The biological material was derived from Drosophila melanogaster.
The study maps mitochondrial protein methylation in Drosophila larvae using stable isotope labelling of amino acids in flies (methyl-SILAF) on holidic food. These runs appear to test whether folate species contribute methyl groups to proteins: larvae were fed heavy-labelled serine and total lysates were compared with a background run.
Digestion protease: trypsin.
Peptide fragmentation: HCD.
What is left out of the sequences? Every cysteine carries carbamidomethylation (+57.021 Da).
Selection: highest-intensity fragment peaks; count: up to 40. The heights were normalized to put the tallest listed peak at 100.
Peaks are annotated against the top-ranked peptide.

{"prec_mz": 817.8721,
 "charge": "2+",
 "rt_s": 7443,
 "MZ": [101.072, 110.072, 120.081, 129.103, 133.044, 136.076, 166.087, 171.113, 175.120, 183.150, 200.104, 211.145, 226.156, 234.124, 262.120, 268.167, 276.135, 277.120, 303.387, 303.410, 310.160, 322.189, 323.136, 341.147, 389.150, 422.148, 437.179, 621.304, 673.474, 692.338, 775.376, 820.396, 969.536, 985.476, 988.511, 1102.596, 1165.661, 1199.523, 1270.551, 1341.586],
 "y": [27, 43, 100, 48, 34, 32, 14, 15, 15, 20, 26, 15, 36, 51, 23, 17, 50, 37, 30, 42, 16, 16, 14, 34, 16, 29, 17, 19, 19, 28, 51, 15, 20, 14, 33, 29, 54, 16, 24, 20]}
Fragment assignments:
* 120.081 = imm F
* 234.124 = a2
* 276.135 = y2-H2O
* 110.072 = imm H
* 277.120 = y2-NH3
* 133.044 = imm C(cam)
* 422.148 = b3
* 101.072 = imm Q
* 1270.551 = b11
* 262.120 = b2
* 1341.586 = b12
* 621.304 = int(PSHDLA)
* 437.179 = int(DPSH)
* 1199.523 = b10
* 389.150 = int(CLD)
* 985.476 = y9
* 166.087 = y1
Interpretation: NFCLDPSHDLAAQF (very high)
Modifications: only the fixed ones
Calculated mass: 1633.7195 Da
Cleavages seen: 7 of 13
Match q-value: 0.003
From protein: NADH dehydrogenase [ubiquinone] 1 alpha subcomplex subunit 10, mitochondrial (ND-42, P91929)
Order taken from the database: N1-F2, L4-D5, P6-L10